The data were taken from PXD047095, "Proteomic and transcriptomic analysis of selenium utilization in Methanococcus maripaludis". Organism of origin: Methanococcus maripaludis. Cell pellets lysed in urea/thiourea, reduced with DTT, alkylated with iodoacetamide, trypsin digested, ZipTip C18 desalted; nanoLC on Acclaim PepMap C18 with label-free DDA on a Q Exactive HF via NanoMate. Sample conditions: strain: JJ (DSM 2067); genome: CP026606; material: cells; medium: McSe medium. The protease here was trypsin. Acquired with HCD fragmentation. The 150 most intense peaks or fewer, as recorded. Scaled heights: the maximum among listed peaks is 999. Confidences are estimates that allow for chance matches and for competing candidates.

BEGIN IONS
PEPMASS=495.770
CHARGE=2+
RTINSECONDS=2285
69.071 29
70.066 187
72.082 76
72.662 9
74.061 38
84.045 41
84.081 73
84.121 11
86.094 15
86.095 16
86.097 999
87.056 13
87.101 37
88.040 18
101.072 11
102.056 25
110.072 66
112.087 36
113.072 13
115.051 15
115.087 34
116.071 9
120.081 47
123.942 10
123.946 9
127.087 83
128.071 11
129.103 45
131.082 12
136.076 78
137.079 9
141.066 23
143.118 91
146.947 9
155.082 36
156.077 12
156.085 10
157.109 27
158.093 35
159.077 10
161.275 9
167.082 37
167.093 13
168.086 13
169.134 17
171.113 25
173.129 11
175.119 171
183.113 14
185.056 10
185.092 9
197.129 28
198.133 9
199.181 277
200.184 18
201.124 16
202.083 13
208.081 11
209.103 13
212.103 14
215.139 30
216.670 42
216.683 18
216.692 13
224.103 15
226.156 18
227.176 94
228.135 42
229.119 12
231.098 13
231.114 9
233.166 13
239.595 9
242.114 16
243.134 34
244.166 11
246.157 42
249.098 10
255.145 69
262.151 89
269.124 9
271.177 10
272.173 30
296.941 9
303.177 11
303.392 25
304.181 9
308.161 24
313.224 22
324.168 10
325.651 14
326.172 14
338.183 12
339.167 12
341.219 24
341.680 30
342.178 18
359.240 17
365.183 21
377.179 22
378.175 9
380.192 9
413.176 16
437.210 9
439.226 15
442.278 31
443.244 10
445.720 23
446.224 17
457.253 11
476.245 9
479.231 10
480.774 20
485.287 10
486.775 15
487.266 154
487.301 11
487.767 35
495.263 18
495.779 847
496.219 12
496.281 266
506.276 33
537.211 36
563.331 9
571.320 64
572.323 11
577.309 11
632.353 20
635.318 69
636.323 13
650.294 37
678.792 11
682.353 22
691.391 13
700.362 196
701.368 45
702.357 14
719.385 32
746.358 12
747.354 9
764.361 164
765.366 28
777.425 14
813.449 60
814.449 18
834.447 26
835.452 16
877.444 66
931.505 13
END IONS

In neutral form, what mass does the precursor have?
Neutral mass = 2 × (m/z − 1.00728) = 989.525 Da.

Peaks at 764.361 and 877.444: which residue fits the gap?
gap=113.083; residue=leucine or isoleucine (L/I); residue mass=113.084

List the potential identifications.
ILEEM(+15.99)IAR (99%)

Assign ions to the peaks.
imm(E-H2O) at 84.045, imm(L/I) at 86.097, imm(L/I) iso1 at 87.101, imm(E) at 102.056, imm(R-NH3) at 112.087, y1-H2O at 157.109, y1-NH3 at 158.093, y1 at 175.119, a2 at 199.181, a2 iso1 at 200.184, int. LE-CO at 215.139, b2 at 227.176, int. LE at 243.134, y2 at 246.157, y3 at 359.240, y7++ at 439.226, y4-CH4SO at 442.278, y4 at 506.276, y5-CH4SO at 571.320, y5-CH4SO iso1 at 572.323, y5 at 635.318, y5 iso1 at 636.323, y6-CH4SO at 700.362, y6-CH4SO iso1 at 701.368, y6-H2O at 746.358, y6 at 764.361, y6 iso1 at 765.366, y7-CH4SO at 813.449, y7-CH4SO iso1 at 814.449, y7 at 877.444

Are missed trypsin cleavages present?
Zero missed sites.

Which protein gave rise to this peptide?
Flagellar protein FlaI (HNP86_000052, A0A7J9NRD8), residues 512 to 519 (shared; other genes: 8).

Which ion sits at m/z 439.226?
The signal at m/z 439.226 corresponds to y7++, namely the last 7 residues (LEEMIAR), charge 2+.